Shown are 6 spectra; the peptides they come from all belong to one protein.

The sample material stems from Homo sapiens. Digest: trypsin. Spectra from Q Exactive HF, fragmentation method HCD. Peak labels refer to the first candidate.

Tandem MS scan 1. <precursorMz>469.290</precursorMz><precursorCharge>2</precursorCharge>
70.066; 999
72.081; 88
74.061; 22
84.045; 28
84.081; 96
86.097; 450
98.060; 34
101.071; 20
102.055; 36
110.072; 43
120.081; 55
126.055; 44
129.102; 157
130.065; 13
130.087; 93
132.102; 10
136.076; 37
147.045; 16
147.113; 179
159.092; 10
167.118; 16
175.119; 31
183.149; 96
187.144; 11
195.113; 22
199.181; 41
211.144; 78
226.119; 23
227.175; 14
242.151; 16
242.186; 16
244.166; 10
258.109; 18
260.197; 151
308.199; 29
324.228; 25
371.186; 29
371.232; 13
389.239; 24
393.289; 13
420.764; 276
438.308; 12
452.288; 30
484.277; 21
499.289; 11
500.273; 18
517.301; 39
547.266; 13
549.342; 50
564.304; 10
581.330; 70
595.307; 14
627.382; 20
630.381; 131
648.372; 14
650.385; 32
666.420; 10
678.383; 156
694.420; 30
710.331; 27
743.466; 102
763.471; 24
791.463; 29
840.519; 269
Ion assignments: 70.066 [immonium P]; 84.045 [immonium E-H2O]; 84.081 [immonium K-NH3]; 86.097 [immonium L/I]; 101.071 [immonium Q]; 102.055 [immonium E]; 129.102 [y1-H2O]; 130.087 [y1-NH3]; 147.113 [y1]; 167.118 [a2]; 183.149 [int PL-CO]; 195.113 [b2]; 199.181 [int LL-CO]; 211.144 [int PL]; 227.175 [int LL]; 242.151 [int LQ]; 242.186 [y2-H2O]; 258.109 [int QE]; 260.197 [y2]; 308.199 [b3]; 324.228 [int PLL]; 371.232 [y3-H2O]; 389.239 [y3]; 420.764 [y7^2]; 452.288 [int PLLQ]; 484.277 [int LLQE]; 499.289 [y4-H2O]; 500.273 [y4-NH3]; 517.301 [y4]; 549.342 [b5]; 581.330 [int PLLQE]; 630.381 [y5]; 650.385 [a6]; 678.383 [b6]; 743.466 [y6]; 763.471 [a7]; 791.463 [b7]; 840.519 [y7]
Proposed sequence: PPLLQELK [99%]

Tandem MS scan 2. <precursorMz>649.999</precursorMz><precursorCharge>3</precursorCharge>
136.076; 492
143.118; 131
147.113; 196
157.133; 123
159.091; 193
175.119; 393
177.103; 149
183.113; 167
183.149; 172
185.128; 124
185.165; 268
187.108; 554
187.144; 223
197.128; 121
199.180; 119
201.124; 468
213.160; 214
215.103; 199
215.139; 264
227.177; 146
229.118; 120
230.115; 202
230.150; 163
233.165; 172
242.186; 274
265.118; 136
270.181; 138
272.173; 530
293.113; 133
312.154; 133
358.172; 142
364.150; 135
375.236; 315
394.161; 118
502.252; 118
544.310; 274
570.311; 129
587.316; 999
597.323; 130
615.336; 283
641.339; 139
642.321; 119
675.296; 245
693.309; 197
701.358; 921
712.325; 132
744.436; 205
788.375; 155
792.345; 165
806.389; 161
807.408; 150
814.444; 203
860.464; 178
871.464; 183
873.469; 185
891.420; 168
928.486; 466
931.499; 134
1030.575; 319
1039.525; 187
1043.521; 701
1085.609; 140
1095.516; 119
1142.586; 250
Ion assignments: 136.076 [immonium Y]; 157.133 [int AI-CO]; 175.119 [y1]; 185.128 [int AI]; 185.165 [int IV-CO]; 187.108 [int VD-CO]; 201.124 [a2]; 213.160 [int IV]; 215.103 [int VD]; 229.118 [b2]; 265.118 [int TY]; 293.113 [int YE]; 312.154 [b3-H2O]; 364.150 [int YEA]; 375.236 [y3]; 394.161 [int TYE]; 587.316 [y5]; 675.296 [b6-H2O]; 693.309 [b6]; 701.358 [y6]; 788.375 [b7-H2O]; 806.389 [b7]; 814.444 [y7]; 871.464 [y8]; 928.486 [y9]; 1043.521 [y10]; 1142.586 [y11]
Proposed sequence: EVTYEAIVDGGINPDSLR [99%]

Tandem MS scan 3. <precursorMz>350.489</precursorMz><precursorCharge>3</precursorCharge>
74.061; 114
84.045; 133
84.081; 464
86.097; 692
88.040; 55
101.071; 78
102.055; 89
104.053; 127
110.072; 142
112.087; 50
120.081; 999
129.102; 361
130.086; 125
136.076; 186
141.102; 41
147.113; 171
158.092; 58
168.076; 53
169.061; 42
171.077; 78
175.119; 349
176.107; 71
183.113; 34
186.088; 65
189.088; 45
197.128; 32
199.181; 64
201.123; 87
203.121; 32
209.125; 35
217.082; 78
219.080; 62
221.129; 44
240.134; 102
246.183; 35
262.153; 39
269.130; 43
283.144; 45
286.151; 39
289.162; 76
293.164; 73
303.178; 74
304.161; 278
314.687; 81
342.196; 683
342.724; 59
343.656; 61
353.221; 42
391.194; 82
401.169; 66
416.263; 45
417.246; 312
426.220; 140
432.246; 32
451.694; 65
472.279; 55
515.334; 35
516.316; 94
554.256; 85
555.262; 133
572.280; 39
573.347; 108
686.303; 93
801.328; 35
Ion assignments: 74.061 [immonium T]; 84.045 [immonium E-H2O]; 88.040 [immonium D]; 102.055 [immonium E]; 104.053 [immonium M]; 110.072 [immonium H]; 112.087 [immonium R-NH3]; 120.081 [immonium F]; 158.092 [y1-NH3]; 175.119 [y1]; 221.129 [a2]; 269.130 [y4-H2O^2]; 289.162 [y2]; 343.656 [y5^2]; 401.169 [y6^2]; 426.220 [y3]; 451.694 [y7^2]; 555.262 [y4]; 686.303 [y5]; 801.328 [y6]
Proposed sequence: FTDMEHNR [99%]

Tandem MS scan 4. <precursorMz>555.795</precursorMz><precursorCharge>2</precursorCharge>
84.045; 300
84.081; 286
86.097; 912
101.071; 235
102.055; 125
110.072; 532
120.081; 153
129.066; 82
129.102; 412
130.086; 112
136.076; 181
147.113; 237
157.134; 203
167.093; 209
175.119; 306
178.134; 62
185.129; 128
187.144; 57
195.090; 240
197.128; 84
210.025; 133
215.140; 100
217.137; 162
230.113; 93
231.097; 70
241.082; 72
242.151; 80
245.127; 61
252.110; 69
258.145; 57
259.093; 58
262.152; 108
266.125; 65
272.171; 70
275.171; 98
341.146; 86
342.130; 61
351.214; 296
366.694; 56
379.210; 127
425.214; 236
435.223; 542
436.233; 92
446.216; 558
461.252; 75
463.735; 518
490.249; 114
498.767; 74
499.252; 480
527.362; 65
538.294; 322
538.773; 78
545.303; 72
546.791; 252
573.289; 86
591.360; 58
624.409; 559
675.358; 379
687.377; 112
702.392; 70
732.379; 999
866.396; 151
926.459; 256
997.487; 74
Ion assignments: 86.097 [immonium L/I]; 101.071 [int AG-CO]; 110.072 [immonium H]; 129.066 [int AG]; 136.076 [immonium Y]; 157.134 [a2]; 167.093 [int GH-CO]; 175.119 [y1]; 185.129 [b2]; 195.090 [int GH]; 242.151 [b3]; 245.127 [y2-NH3]; 252.110 [int GHG]; 262.152 [y2]; 266.125 [int AGH]; 351.214 [a4]; 366.694 [y6^2]; 379.210 [b4]; 425.214 [y3]; 435.223 [y7^2]; 436.233 [b5]; 463.735 [y8^2]; 490.249 [y9-H2O^2]; 499.252 [y9^2]; 538.294 [y4]; 546.791 [prec-H2O^2]; 573.289 [b6]; 675.358 [y5]; 732.379 [y6]; 926.459 [y8]
Proposed sequence: LAGHGHLYSR [99%]

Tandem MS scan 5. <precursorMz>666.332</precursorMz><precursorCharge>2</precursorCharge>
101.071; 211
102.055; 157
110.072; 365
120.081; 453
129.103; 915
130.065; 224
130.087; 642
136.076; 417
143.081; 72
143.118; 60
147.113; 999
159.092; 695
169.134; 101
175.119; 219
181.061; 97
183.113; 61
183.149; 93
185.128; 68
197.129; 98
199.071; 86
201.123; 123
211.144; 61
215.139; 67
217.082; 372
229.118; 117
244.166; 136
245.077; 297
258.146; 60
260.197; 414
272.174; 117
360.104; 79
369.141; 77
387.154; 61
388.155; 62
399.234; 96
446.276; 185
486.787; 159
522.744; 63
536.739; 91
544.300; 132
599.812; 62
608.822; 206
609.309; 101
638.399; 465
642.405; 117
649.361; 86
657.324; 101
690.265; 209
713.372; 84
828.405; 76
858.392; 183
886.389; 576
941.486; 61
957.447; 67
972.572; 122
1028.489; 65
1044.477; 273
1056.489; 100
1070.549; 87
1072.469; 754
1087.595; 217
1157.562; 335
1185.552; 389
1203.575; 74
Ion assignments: 102.055 [immonium E]; 129.103 [y1-H2O]; 130.087 [y1-NH3]; 147.113 [y1]; 159.092 [immonium W]; 169.134 [int PV-CO]; 197.129 [int PV]; 217.082 [a2]; 245.077 [b2]; 260.197 [y2]; 360.104 [b3]; 446.276 [y3]; 486.787 [y8^2]; 536.739 [b9^2]; 544.300 [y9^2]; 599.812 [y10-H2O^2]; 608.822 [y10^2]; 642.405 [y5]; 657.324 [prec-H2O^2]; 690.265 [b6]; 858.392 [a8]; 886.389 [b8]; 972.572 [y8]; 1044.477 [a9]; 1072.469 [b9]; 1087.595 [y9]; 1157.562 [a10]; 1185.552 [b10]
Proposed sequence: DEDSSRPVWLK [99%]

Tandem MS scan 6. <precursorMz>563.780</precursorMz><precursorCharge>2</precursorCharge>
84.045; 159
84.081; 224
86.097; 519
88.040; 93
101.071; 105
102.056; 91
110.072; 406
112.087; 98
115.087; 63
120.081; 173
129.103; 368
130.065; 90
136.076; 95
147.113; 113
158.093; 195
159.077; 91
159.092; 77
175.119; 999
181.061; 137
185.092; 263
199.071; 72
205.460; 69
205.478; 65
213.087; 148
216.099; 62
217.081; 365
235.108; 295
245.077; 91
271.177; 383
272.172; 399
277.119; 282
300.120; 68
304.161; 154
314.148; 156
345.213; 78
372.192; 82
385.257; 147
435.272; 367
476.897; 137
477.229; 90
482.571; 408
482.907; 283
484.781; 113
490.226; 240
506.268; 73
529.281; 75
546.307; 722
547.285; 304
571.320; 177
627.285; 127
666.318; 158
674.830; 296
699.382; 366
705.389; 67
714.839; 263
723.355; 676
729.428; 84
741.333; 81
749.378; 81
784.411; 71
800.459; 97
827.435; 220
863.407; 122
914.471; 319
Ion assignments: 84.045 [immonium Q-NH3]; 86.097 [immonium L/I]; 88.040 [a1]; 101.071 [immonium Q]; 112.087 [immonium R-NH3]; 158.093 [y1-NH3]; 175.119 [y1]; 185.092 [a2]; 213.087 [b2]; 272.172 [y2]; 300.120 [b3]; 385.257 [y3]; 506.268 [y8^2]; 571.320 [y4]; 699.382 [y5]; 827.435 [y6]; 914.471 [y7]
Proposed sequence: DPSQQE[Carbamidomethyl]LPR [90%]

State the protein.
Fatty acid synthase (FASN, P49327).